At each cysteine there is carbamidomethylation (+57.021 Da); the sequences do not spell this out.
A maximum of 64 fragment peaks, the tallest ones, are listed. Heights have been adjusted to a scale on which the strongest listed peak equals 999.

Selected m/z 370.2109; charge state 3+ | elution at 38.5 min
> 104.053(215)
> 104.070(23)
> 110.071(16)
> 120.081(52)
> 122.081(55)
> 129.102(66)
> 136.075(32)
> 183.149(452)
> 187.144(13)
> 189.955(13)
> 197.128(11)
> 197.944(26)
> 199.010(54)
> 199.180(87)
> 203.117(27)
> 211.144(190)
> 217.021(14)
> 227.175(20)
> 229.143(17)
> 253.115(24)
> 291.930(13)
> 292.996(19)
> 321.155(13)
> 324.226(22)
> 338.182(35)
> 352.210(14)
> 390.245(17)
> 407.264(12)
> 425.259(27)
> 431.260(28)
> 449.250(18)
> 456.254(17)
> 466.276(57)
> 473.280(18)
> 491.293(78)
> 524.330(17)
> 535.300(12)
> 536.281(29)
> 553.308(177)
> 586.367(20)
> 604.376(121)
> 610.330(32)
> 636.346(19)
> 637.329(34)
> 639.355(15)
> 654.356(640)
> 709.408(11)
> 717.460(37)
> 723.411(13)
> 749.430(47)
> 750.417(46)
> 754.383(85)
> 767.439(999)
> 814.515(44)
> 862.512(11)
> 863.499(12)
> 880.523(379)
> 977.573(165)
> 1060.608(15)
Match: MPIITSKRY
Posterior probability: 99%
Modifications: none
Monoisotopic mass: 1107.6111 Da
Matched intensity: 78%
Cleavages seen: 7 of 8
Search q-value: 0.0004
Order taken from the database: R8-Y9
What each peak is:
338.182  y2
466.276  y3
553.308  y4
654.356  y5
767.439  y6
880.523  y7
977.573  y8
321.155  y2-NH3
449.250  y3-NH3
535.300  y4-H2O
536.281  y4-NH3
636.346  y5-H2O
637.329  y5-NH3
749.430  y6-H2O
750.417  y6-NH3
862.512  y7-H2O
863.499  y7-NH3
183.149  internal PI-CO
199.180  internal II-CO
211.144  internal PI
227.175  internal II
324.226  internal PII
473.280  internal TSKR
104.053  imm(M)
136.075  imm(Y)

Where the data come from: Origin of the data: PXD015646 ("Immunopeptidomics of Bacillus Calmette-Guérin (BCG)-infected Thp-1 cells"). Experimental condition: organism: Homo sapiens infected with Mycobacterium bovis BCG; strain: THP-1; material: macrophage-like cells (PMA-differentiated); treatment: infection with BCG-GFP; extract: HLA class I-bound peptides (W6/32 immunoprecipitation); fraction: pooled odd HPLC fractions. Data were acquired on peptides that had not been treated with a protease. Note that the instrument was Orbitrap Fusion Lumos.